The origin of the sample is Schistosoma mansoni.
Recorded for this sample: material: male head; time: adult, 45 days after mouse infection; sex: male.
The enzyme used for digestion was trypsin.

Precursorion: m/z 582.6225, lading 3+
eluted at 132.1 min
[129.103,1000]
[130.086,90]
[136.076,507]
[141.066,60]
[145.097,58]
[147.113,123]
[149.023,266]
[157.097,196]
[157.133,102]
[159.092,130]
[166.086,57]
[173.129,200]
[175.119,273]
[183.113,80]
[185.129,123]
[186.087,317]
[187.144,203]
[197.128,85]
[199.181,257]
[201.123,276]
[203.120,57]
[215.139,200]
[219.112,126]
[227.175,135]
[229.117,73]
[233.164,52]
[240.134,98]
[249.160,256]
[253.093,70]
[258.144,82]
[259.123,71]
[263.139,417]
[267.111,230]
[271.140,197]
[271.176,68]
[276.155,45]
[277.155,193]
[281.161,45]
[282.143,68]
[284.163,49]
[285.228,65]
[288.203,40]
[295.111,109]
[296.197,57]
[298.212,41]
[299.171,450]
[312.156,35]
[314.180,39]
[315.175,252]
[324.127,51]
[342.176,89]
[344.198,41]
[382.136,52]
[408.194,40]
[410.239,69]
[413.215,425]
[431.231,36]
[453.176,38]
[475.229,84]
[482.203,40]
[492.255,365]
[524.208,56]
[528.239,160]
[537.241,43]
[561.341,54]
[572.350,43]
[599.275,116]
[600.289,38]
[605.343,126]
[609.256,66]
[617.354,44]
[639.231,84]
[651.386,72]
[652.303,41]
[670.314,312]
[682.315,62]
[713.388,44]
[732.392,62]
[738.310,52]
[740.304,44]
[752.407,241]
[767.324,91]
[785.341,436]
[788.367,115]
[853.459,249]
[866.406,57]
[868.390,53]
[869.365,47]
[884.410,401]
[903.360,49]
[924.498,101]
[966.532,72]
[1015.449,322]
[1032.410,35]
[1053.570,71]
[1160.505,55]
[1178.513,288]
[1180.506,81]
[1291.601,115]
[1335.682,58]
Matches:
1) GVNAIIYMVDAADHEK - 0.99
Chemical formula: C76H120N20O25S | Calculated monoisotopic mass: 1744.8454 Da | Precursor error: +0.1 ppm | Explained intensity: 42% | Bond coverage: 14 of 15 | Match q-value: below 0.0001 | Protein's organism: Schistosoma mansoni | Measured neutral mass: 1744.846 Da | Residues whose order the peaks leave open: G1-V2
Explained peaks: 129.103 a2 | 130.086 y1-NH3 | 136.076 Y immonium | 147.113 y1 | 157.097 b2 | 258.144 y2-H2O | 271.140 b3 | 276.155 y2 | 298.212 internal-AII | 299.171 internal-NAI | 314.180 a4 | 324.127 internal-ADH | 342.176 b4 | 382.136 internal-DHE | 408.194 internal-IYM | 413.215 y3 | 453.176 internal-ADHE | 528.239 y4 | 599.275 y5 | 652.303 y6-H2O | 670.314 y6 | 767.324 y7-H2O | 785.341 y7 | 866.406 y8-H2O | 884.410 y8 | 1015.449 y9 | 1160.505 y10-H2O | 1178.513 y10 | 1291.601 y11